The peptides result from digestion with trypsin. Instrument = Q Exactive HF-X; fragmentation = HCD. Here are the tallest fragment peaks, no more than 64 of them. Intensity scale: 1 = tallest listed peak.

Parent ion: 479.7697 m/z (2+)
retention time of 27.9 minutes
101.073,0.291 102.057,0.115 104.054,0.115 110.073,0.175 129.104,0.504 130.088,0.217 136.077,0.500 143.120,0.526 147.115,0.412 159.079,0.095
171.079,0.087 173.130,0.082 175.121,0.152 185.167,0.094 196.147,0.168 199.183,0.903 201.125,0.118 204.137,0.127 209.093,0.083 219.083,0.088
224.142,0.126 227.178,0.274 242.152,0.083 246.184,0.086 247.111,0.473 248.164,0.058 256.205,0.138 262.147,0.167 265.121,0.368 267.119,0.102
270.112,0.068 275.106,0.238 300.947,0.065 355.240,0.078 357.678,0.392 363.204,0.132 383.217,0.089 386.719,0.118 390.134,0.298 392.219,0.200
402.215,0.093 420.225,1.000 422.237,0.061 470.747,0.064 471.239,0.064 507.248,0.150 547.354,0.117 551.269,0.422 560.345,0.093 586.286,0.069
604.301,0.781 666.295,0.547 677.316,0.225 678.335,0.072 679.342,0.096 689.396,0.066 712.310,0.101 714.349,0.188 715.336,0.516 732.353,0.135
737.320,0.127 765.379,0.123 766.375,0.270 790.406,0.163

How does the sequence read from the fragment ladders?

With a charge of 2+, the precursor at m/z 479.7697 amounts to 957.525 Da as a neutral molecule.

Here is the y series, read from the C-terminus and starting from water plus a proton (19.018):
y1 147.115: +128.097 = K
y2 248.164: +101.049 = T
y4 392.219: +144.055 = tentatively G + S, order unknown
y5 507.248: +115.029 = D
y6 604.301: +97.053 = P
From the final y ion to the full peptide (MH+): 354.23 = a stretch of undetermined residues

b series, N-terminal end first, starting from the mass of a proton (1.007):
b2 227.178: +226.171 = perhaps L/I + L/I
b3 355.240: +128.062 = Q

What the steps support is {226.171}QPD{144.055}TK; they leave the rest open.

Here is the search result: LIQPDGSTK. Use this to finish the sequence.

The gap of 226.171 is LI, calculated 226.168.
The gap of 144.055 is GS, calculated 144.053.
The peptide's calculated mass is 957.513 Da.

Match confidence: very strong, 99%
Marked peaks: 199.18 -> a2 | 604.30 -> y6 | 715.34 -> y7-NH3 | 129.10 -> y1-H2O | 147.12 -> y1 | 357.68 -> y7-H2O++ | 101.07 -> Imm-Q | 227.18 -> b2 | 130.09 -> y1-NH3 | 392.22 -> y4 | 714.35 -> y7-H2O | 507.25 -> y5 | 355.24 -> b3 | 586.29 -> y6-H2O | 270.11 -> internal PDG | 248.16 -> y2